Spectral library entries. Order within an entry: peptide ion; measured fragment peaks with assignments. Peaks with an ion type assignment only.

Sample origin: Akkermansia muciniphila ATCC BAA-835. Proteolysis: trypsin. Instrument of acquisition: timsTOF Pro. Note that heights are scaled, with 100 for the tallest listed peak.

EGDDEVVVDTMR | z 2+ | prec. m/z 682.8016
306.15	2	y2
389.20	2	y3-H2O
399.11	16	b4-H2O
407.20	11	y3
417.13	5	b4
522.23	25	y4
528.16	31	b5-H2O
546.16	18	b5
617.24	7	a6
621.30	60	y5
627.22	28	b6-H2O
645.23	18	b6
673.80	4	precursor-H2O^2
674.30	5	precursor-H2O^2 isotope
702.35	2	y6-H2O
703.35	3	y6-NH3
716.31	2	a7
720.37	100	y6
726.29	9	b7-H2O
744.30	11	b7
802.42	2	y7-NH3
819.43	45	y7
843.36	3	b8
948.48	9	y8
1063.51	4	y9
1364.59	40	precursor
Probability: 99%

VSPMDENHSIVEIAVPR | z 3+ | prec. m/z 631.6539
272.17	1	y2
342.71	1	y6^2
371.24	3	y3
442.28	6	y4
555.36	4	y5
555.74	1	b10^2
669.81	2	b12^2
682.37	2	y12^2
684.40	5	y6
739.88	1	y13^2
783.47	5	y7
896.55	1	y8
1460.75	2	y13-H2O
1478.75	2	y13
1609.79	4	y14
1688.83	10	y15-H2O
1706.85	100	y15
1793.88	14	y16
Probability: 99%

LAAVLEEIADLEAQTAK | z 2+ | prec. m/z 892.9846
256.17	19	b3
314.17	3	internal-EIA
319.20	13	y3
327.24	22	a4
355.23	32	b4
413.24	6	internal-AVLE
447.25	10	y4
468.31	27	b5
518.29	35	y5
597.36	25	b6
629.33	3	y6-H2O
647.34	22	y6
715.86	4	y13^2
726.40	50	b7
760.42	10	y7
811.49	13	a8
839.48	22	b8
875.44	36	y8
910.52	17	b9
946.48	57	y9
1025.56	6	b10
1042.56	5	y10-NH3
1059.56	18	y10
1188.60	15	y11
1317.64	4	y12
1600.84	11	y15
1784.96	100	precursor
Probability: 99%